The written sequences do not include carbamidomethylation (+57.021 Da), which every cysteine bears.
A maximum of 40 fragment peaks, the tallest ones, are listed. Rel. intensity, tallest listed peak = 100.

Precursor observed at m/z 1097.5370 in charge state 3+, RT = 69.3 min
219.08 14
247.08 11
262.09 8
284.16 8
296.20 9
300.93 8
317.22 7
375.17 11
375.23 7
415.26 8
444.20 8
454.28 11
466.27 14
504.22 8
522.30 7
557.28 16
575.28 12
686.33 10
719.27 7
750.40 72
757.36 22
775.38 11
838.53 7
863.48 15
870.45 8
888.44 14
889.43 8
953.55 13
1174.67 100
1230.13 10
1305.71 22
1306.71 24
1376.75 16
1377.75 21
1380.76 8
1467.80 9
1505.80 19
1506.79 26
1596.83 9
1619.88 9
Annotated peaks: 219.08 = a2+, 247.08 = b2+, 317.22 = y3+, 454.28 = y4+, 719.27 = b6+, 838.53 = y8+, 953.55 = y9+, 1230.13 = y23++, 1306.71 = y12-NH3+, 1380.76 = y13+, 1467.80 = y14+, 1596.83 = y15+
Best match: DMTNQEITDLTMAMVESGEQIDLSAIHGIK (prob. 0.90)
Theoretical neutral mass: 3289.5516 Da; Precursor error: +11.4 ppm; Intensity explained: 21%; Bond coverage: 10 of 29; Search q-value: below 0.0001; Neutral mass: 3289.589 Da
Likely interfering peptide: ISITCIEAMPTLLPMFVEK, 2+, precursor 1097.09. Ions: 375.23 = y3+, 415.26 = b4+, 522.30 = y4+, 750.40 = y6+, 863.48 = y7+, 1174.67 = y10+, 1305.71 = y11+, 1376.75 = y12+, 1505.80 = y13+

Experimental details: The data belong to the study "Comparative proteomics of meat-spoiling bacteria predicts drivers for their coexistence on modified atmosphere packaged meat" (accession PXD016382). Sample details: material: bacterial cells; medium: meat simulation medium; time: exponential growth phase. Enzyme used for proteolysis: trypsin. Instrument and fragmentation method: Q Exactive HF-X, HCD.